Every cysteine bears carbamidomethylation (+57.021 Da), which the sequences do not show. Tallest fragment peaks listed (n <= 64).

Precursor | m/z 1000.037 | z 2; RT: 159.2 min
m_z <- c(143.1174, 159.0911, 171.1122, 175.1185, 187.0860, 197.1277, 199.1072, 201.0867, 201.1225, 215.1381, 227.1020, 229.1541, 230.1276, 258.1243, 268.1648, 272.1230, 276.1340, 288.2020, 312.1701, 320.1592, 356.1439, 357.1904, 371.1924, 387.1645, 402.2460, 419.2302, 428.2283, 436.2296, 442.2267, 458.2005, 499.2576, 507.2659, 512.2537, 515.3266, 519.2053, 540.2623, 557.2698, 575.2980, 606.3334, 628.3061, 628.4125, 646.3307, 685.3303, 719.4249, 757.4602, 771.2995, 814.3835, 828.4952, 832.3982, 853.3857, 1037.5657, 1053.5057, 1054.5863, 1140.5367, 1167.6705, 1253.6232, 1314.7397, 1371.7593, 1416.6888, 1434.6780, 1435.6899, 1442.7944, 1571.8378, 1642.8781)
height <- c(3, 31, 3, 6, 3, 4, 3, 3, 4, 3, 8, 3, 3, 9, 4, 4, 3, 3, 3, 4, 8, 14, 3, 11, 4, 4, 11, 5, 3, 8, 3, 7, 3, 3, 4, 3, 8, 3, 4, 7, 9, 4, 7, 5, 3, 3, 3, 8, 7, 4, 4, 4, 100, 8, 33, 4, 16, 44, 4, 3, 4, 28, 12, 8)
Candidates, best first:
  AVWAEAGFLPEAELLNLR | 0.99
Mods: none
Chemical formula: C93H143N23O26
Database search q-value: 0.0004
From protein: Transketolase (Tkt, P40142)
Position in protein: 84-101
Protein's organism: Mus musculus
Precursor neutral mass: 1998.059 Da
Termini: one end was not made by the enzyme
Residues the ladder does not order: A1-V2, P10-E11
Explained peaks: 143.1174 -> a2; 159.0911 -> W immonium; 171.1122 -> b2; 175.1185 -> y1; 199.1072 -> int. PE-CO; 201.0867 -> int. AE; 227.1020 -> int. PE; 230.1276 -> int. WA-CO; 258.1243 -> int. WA; 272.1230 -> int. AEA; 276.1340 -> int. AGF; 288.2020 -> y2; 357.1904 -> b3; 387.1645 -> int. WAE; 402.2460 -> y3; 428.2283 -> b4; 458.2005 -> int. WAEA; 515.3266 -> y4; 540.2623 -> int. PEAEL; 557.2698 -> b5; 628.3061 -> b6; 628.4125 -> y5; 685.3303 -> b7; 757.4602 -> y6; 814.3835 -> b8-H2O; 828.4952 -> y7; 832.3982 -> b8; 1037.5657 -> y9-NH3; 1054.5863 -> y9; 1167.6705 -> y10; 1314.7397 -> y11; 1371.7593 -> y12; 1442.7944 -> y13; 1571.8378 -> y14; 1642.8781 -> y15

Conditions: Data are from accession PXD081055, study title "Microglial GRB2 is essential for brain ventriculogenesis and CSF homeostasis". Sampled organism(s): Mus musculus. Recorded for this sample: material: whole brain; genotype: microglia-specific Grb2 knockout (Cx3cr1-Cre Grb2 fl/fl); health: hydrocephalus. The proteins were cleaved with trypsin. For these measurements the instrument was Q Exactive Plus and fragmentation was done by HCD.